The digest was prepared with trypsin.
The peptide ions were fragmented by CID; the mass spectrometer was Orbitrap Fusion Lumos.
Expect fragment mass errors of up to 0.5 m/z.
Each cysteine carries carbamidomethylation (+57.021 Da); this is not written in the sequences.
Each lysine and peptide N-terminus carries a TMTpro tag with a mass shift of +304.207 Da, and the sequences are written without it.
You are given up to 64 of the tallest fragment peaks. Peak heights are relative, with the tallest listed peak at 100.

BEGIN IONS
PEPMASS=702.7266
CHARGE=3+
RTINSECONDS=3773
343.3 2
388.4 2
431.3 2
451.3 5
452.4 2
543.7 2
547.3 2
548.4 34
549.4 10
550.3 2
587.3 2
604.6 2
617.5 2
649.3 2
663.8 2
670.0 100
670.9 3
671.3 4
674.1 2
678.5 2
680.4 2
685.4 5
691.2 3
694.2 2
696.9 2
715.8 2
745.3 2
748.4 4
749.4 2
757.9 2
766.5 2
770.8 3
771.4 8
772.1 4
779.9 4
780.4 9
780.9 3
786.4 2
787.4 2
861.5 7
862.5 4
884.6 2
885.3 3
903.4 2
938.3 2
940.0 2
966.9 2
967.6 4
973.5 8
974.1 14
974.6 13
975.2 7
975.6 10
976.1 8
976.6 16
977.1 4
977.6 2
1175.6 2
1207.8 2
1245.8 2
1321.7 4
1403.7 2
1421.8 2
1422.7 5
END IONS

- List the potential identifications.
  AQIMLCGEITHPK
Confidence: high

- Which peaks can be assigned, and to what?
  m/z 548.4: y2+
m/z 549.4: y2+ isotope
m/z 780.4: b11++
m/z 861.5: b5+
m/z 451.3: y1+
m/z 685.4: y3+
m/z 748.4: b4+
m/z 862.5: b5+ isotope
m/z 343.3: y3++
m/z 1421.8: b10+
m/z 1403.7: b10-H2O+
m/z 786.4: y4+
m/z 749.4: b4+ isotope
m/z 452.4: y1+ isotope

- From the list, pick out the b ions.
  b4, b5, b10 and b11.

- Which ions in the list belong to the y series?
  y1, y2, y3 and y4.

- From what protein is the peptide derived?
  SPATS2-like protein (SPATS2L, Q9NUQ6), residues 346 to 358.

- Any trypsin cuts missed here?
  None.